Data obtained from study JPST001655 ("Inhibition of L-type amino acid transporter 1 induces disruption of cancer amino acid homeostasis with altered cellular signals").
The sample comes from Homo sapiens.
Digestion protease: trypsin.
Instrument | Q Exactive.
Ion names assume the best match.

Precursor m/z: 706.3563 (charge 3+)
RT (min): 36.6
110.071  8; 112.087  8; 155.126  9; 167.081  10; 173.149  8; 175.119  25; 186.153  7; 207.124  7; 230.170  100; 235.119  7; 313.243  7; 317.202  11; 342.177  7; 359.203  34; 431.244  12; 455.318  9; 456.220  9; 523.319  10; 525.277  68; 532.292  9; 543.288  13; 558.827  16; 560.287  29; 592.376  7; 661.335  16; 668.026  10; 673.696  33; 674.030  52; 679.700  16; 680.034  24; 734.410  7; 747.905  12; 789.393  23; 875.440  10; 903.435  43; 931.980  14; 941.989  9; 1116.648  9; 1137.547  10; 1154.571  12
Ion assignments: 110.071 is immonium H; 112.087 is immonium R-NH3; 175.119 is y1; 207.124 is internal PH-CO; 230.170 is intact tag; 235.119 is internal PH; 317.202 is b1; 342.177 is y3-NH3; 359.203 is y3; 431.244 is b2; 455.318 is internal K(tmt)P; 525.277 is y5-H3PO4; 532.292 is a3; 558.827 is y8-H3PO4^2; 560.287 is b3; 592.376 is internal PHK(tmt); 661.335 is b4; 673.696 is parent-H3PO4^3; 674.030 is parent-H3PO4^3 iso1; 747.905 is b9^2; 789.393 is b5; 875.440 is a6; 903.435 is b6; 1116.648 is y8-H3PO4; 1137.547 is b8
Peptide candidates:
- (tmt)-SNETQNPHK(tmt)PS(ph)PSR	confident, 99%
Modifications: a TMT 6/10/11-plex tag on the N-terminus, a TMT 6/10/11-plex tag on K9 and phosphorylation on S11 | Calculated monoisotopic mass: 2116.0468 Da | Precursor error: +0.1 ppm | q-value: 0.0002 | Protein: DNA-directed primase/polymerase protein (PRIMPOL, Q96LW4) | Precursor neutral mass: 2116.047 Da